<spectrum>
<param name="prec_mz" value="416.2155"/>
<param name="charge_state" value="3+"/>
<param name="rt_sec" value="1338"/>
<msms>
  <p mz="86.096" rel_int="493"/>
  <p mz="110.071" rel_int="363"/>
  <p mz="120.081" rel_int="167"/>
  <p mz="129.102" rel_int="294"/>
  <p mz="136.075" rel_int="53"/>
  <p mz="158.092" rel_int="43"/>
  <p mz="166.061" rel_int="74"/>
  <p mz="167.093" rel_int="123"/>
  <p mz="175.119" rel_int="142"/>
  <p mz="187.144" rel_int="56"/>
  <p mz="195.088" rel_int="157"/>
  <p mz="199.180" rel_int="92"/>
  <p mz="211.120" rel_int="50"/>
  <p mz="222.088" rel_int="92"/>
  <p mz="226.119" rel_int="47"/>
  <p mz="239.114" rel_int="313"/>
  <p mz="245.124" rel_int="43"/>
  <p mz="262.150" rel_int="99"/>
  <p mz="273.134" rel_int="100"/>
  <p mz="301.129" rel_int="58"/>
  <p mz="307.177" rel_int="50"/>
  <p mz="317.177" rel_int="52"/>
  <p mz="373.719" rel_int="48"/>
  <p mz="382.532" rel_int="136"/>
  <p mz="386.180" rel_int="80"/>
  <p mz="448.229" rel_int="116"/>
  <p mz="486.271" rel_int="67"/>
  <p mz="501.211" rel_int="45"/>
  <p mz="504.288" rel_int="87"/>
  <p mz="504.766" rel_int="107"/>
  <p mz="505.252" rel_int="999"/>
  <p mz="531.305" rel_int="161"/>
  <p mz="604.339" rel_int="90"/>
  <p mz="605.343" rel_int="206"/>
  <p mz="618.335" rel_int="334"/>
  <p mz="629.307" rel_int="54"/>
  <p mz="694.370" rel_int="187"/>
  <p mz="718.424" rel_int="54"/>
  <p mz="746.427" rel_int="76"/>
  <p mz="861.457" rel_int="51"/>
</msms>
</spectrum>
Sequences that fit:
#1 THFDKLGWSR 0.99
Modifications: none | Monoisotopic mass: 1245.6255 Da | Intensity explained: 64% | Bonds covered: 9 of 9 | From protein: Sulfate adenylyltransferase (MET3, A0A8S8ZFK8) | Location: 183-192 | Taxon: Sordaria macrospora | Precursor neutral mass: 1245.625 Da
Identified fragments:
- 86.096: imm(L/I)
- 110.071: imm(H)
- 120.081: imm(F)
- 158.092: y1-NH3+
- 175.119: y1+
- 211.120: a2+
- 239.114: b2+
- 245.124: y2-NH3+
- 262.150: y2+
- 373.719: y6++
- 382.532: y9+++
- 386.180: b3+
- 448.229: y3+
- 501.211: b4+
- 504.766: y8++
- 505.252: y4+
- 618.335: y5+
- 629.307: b5+
- 746.427: y6+
- 861.457: y7+

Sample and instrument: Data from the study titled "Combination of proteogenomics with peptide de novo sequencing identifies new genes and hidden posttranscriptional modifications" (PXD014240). The specimen is from Sordaria macrospora. Sample details: strain: R19027 (wild type); genotype: wild type; genome: PRJNA391581; material: mycelium; time: 7 days; medium: BMM liquid medium; method: trypsin digestion, pH 8. For digestion, trypsin was used.